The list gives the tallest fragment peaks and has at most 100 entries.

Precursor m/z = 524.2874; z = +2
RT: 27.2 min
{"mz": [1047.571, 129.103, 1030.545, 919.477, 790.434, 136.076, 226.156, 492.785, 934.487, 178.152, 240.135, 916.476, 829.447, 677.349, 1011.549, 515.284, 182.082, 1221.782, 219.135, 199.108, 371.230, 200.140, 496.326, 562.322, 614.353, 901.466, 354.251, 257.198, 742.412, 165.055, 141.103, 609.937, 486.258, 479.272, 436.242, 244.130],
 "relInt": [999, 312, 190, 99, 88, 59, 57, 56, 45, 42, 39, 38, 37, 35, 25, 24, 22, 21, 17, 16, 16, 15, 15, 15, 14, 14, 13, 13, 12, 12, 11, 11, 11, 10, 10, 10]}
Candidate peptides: {"KEIDKQSSL": "99%"}
Theoretical neutral mass: 1046.5608 Da
Mass error: -0.5 ppm
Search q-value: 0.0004
Order not fixed by the main ion series: none
Marked peaks: 219.135 -> y_2 | 240.135 -> b_2-H2O | 371.230 -> b_3 | 486.258 -> b_4 | 515.284 -> prec-H2O^2 | 562.322 -> y_5 | 614.353 -> b_5 | 677.349 -> y_6 | 742.412 -> b_6 | 790.434 -> y_7 | 829.447 -> b_7 | 901.466 -> y_8-H2O | 916.476 -> b_8 | 919.477 -> y_8 | 1047.571 -> prec

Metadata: This sample is of Homo sapiens origin. The workflow contained no protease digestion step. Instrument of acquisition: Q Exactive HF.